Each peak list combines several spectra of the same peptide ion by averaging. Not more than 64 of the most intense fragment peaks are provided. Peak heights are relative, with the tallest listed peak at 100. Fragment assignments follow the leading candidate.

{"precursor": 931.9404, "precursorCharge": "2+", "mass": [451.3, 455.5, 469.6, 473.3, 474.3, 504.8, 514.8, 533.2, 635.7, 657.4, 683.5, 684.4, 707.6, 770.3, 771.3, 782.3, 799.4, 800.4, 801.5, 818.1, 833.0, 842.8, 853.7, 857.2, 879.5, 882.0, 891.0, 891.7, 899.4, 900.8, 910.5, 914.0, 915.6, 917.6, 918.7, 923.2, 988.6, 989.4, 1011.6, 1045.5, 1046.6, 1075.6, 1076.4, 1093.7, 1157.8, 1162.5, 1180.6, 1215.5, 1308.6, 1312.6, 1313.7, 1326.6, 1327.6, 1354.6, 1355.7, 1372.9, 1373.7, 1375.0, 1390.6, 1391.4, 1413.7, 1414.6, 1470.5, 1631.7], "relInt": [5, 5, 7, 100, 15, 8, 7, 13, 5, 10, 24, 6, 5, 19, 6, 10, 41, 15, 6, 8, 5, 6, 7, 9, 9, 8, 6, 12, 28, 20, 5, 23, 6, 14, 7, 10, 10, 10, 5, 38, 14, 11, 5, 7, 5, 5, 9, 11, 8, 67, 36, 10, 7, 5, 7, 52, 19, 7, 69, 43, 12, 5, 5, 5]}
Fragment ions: y5 (473.3), y7 (683.5), y8 (770.3), y9 (917.6), y10 (988.6), y11 (1045.5), y13 (1215.5), y14 (1312.6), y15 (1413.7), y15 2+ (707.6), b9 (818.1), b12 (1093.7), b13 (1180.6), b15 (1390.6), b18 (1631.7), y9-H2O (899.4), b6-H2O (533.2), b10-H2O (857.2), b12-H2O (1075.6), b13-H2O (1162.5), p-H2O 2+ (923.2), y5 iso1 (474.3), y7 iso1 (684.4), y8 iso1 (771.3), y9 iso1 (918.7), y11 iso1 (1046.6), b12-H2O iso1 (1076.4), y14 iso1 (1313.7), b15 iso1 (1391.4), y15 iso1 (1414.6)
Peptide: TGGSM(+15.99)TPGLGAM(+15.99)SPIPGSGR
Probability correct: 99%
Calculated mass: 1861.8662 Da
Intensity explained: 63%
Cleavages seen: 10 of 19
Protein match: Putative alpha,alpha-trehalose-phosphate synthase [UDP-forming] 100 kDa subunit (SPAC22F8.05, Q9UUI7)
Residues: 88-107
Order taken from the database: T1-M5, G8-L9, P14-I15, P16-S18, G19-R20

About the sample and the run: The sample was sourced from Schizosaccharomyces pombe. Frag. method: CID. MS2 resolution: low (0.5 m/z tolerance).